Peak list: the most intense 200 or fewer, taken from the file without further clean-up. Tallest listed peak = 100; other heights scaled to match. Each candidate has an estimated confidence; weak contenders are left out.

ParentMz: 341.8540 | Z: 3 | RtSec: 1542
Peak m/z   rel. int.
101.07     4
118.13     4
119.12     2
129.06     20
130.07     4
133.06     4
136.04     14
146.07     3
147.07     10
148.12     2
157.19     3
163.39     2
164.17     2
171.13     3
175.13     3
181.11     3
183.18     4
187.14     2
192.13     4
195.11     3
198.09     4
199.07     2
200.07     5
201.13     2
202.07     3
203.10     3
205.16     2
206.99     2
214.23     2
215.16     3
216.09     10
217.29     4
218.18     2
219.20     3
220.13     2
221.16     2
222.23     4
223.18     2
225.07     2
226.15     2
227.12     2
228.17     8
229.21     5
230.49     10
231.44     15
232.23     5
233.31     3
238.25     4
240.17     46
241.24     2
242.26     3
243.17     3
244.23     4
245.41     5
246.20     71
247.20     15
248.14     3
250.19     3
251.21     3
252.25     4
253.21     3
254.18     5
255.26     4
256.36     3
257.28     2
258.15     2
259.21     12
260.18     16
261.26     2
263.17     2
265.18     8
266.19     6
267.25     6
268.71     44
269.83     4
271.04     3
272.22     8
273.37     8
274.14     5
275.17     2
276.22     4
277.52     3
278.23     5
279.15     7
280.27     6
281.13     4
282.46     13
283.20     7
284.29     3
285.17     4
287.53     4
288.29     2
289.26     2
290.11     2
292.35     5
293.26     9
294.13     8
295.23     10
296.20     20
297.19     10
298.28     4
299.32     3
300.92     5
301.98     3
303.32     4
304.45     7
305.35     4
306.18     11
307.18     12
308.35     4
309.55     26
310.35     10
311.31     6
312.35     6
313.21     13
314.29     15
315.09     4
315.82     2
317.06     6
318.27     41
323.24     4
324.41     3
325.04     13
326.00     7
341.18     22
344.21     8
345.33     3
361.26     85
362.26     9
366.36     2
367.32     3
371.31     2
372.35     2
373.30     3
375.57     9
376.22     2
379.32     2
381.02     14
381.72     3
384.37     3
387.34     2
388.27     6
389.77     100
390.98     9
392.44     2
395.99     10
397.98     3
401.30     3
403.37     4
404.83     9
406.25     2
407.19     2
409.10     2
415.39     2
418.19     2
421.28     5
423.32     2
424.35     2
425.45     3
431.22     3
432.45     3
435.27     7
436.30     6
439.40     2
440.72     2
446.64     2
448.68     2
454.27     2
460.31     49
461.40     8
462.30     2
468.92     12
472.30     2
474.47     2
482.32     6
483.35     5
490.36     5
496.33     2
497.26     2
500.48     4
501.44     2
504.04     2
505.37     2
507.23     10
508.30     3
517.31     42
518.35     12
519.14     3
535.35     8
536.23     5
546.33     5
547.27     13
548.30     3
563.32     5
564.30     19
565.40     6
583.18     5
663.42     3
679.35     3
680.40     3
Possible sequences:
  SKQYGVDVK (99%)
Elemental formula: C45H74N12O15
Calculated monoisotopic mass: 1022.5397 Da
Precursor neutral mass: 1022.540 Da
Stretches of unproven order: Q3-Y4
Ions assigned: 389.77 b7 2+, 361.26 y3, 246.20 y2, 460.31 y4, 517.31 y5, 564.30 b5, 136.04 imm. Y, 259.21 y5 2+, 468.92 y8 2+, 518.35 y5 iso1, 216.09 b2, 507.23 b4, 147.07 y1, 404.83 y7 2+, 362.26 y3 iso1, 228.17 y2-H2O, 461.40 y4 iso1, 565.40 b5 iso1, 508.30 b4 iso1

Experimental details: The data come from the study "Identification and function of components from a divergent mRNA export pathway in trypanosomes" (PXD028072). Sample source (organism): Trypanosoma cruzi Dm28c. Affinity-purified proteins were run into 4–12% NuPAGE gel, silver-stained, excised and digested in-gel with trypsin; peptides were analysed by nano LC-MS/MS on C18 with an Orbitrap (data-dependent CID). Conditions of this sample: strain: Dm28c; genotype: wild type. For digestion, trypsin was used. The spectra were recorded on LTQ Orbitrap XL ETD. Low-resolution MS/MS; allow 0.5 m/z on fragment masses.